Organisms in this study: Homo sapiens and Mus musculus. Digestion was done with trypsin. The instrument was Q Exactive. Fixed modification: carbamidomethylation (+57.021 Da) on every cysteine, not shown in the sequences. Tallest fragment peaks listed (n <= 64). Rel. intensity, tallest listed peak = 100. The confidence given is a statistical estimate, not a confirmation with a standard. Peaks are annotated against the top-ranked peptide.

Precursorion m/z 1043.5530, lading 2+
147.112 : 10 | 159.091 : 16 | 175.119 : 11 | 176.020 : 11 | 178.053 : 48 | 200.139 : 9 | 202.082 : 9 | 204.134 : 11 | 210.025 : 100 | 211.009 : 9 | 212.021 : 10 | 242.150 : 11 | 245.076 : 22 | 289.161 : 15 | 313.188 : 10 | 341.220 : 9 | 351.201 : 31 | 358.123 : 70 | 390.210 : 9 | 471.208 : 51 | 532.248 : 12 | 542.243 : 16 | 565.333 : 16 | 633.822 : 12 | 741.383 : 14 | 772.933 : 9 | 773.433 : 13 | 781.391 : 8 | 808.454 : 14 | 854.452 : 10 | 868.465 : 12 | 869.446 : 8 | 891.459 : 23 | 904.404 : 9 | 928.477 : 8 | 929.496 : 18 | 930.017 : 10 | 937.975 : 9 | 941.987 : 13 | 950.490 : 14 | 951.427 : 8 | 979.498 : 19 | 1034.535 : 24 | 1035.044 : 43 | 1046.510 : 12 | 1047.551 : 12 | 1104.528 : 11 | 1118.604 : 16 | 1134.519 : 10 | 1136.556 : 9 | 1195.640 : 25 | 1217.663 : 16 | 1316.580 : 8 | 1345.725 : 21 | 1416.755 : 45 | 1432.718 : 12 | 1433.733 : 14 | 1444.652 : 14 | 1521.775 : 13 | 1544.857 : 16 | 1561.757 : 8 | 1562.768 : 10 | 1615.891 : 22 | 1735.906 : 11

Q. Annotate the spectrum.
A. 147.112 y(1)+, 200.139 int. AK, 204.134 y(2)+, 245.076 int. DE, 351.201 y(3)+, 358.123 b(3)+, 471.208 b(4)+, 542.243 b(5)+, 565.333 y(5)+, 741.383 b(7)+, 772.933 y(15)++, 773.433 y(15)++ isotope, 808.454 y(16)++, 868.465 b(17)++, 869.446 b(8)+, 891.459 y(9)+, 929.496 y(18)++, 941.987 b(18)++, 950.490 b(9)-H2O+, 1034.535 precursor-H2O++, 1035.044 precursor-NH3++, 1047.551 y(10)+, 1118.604 y(11)+, 1195.640 b(11)+, 1217.663 y(12)+, 1345.725 y(13)+, 1416.755 y(14)+, 1521.775 b(15)+, 1544.857 y(15)+, 1615.891 y(16)+, 1735.906 b(17)+

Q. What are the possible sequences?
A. [+42.0106]-ADEIAKAQVARPGGDTIFGK [0.99]

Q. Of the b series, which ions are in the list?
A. b3, b4, b5, b7, b8, b11, b15, b17 and b18.